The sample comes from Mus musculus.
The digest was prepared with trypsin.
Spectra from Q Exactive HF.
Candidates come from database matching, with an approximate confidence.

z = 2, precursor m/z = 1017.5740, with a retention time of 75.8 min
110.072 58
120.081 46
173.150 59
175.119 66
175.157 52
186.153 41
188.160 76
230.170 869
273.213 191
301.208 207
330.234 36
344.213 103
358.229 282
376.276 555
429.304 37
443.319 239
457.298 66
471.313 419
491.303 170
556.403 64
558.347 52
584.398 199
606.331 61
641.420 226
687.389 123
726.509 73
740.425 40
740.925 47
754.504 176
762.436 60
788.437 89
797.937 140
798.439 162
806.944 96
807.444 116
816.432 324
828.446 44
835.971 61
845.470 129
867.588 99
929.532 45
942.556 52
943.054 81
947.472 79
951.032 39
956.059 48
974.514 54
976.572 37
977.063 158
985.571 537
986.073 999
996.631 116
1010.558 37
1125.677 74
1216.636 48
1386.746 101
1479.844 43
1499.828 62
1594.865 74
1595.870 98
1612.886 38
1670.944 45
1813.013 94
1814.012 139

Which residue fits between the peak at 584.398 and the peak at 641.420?
The spacing of 57.022 matches glycine (G), whose residue mass is 57.021.

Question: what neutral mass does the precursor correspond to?
Computed: 2033.133 Da. Method: (m/z − 1.00728) × 2.

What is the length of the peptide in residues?
14 residues in total.

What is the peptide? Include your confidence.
{"(+229.16)-AGLLGLLEEM(+15.99)RDDK(+229.16)": "99%"}

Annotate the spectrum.
- 230.170: intact tag
- 273.213: a1
- 301.208: b1
- 330.234: a2
- 358.229: b2
- 376.276: y1
- 443.319: a3
- 471.313: b3
- 491.303: y2
- 556.403: a4
- 584.398: b4
- 606.331: y3
- 641.420: b5
- 726.509: a6
- 754.504: b6
- 762.436: y4
- 845.470: y5-CH4SO
- 867.588: b7
- 974.514: y6-CH4SO
- 985.571: precursor-CH4SO++
- 986.073: precursor-CH4SO++ isotope
- 996.631: b8
- 1125.677: b9
- 1216.636: y8-CH4SO
- 1386.746: y10-CH4SO
- 1479.844: b12-CH4SO
- 1499.828: y11-CH4SO
- 1594.865: b13-CH4SO
- 1595.870: b13-CH4SO isotope

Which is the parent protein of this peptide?
Myosin-2 (Myh2, G3UW82), residues 774 to 787 (not unique: other genes encoding it, 1).

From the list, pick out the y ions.
y1, y2, y3 and y4.